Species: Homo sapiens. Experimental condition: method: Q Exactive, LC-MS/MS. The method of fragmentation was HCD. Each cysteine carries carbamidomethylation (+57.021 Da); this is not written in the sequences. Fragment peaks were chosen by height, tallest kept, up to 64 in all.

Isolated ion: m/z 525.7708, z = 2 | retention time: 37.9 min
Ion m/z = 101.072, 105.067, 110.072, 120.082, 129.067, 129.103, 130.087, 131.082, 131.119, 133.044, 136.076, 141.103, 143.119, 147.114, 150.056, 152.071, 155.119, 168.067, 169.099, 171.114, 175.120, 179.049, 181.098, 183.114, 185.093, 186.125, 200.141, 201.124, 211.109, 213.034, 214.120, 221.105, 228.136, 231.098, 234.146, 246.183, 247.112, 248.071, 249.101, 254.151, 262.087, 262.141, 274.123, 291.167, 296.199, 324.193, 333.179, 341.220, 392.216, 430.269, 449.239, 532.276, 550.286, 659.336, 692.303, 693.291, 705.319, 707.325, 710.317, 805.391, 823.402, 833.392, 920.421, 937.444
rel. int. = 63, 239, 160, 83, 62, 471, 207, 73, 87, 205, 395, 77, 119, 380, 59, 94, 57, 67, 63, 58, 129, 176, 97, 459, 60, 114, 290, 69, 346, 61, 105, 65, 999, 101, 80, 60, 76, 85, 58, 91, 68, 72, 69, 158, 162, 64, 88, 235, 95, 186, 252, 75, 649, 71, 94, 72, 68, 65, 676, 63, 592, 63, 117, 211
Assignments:
  147.114 y1
  234.146 y2
  291.167 y3
  392.216 y4
  449.239 y5
  550.286 y6
  710.317 y7
  823.402 y8
  937.444 y9
  228.136 b2
  341.220 b3
  129.103 y1-H2O
  130.087 y1-NH3
  532.276 y6-H2O
  692.303 y7-H2O
  693.291 y7-NH3
  805.391 y8-H2O
  920.421 y9-NH3
  211.109 b2-NH3
  324.193 b3-NH3
  200.141 a2
  262.087 int CT
  274.123 int LC
  133.044 immonium C(cam)
Match: LNLCTGTGSK (secure)
Chemical formula: C42H75N13O16S | Mass error: +9.0 ppm | Matched intensity: 60% | Bonds covered: 9 of 9 | From protein: NAD kinase 2, mitochondrial (NADK2, Q4G0N4) | Position in protein: 308-317 | Protein's organism: Homo sapiens | Measured neutral mass: 1049.527 Da | Order not shown by the fragments: none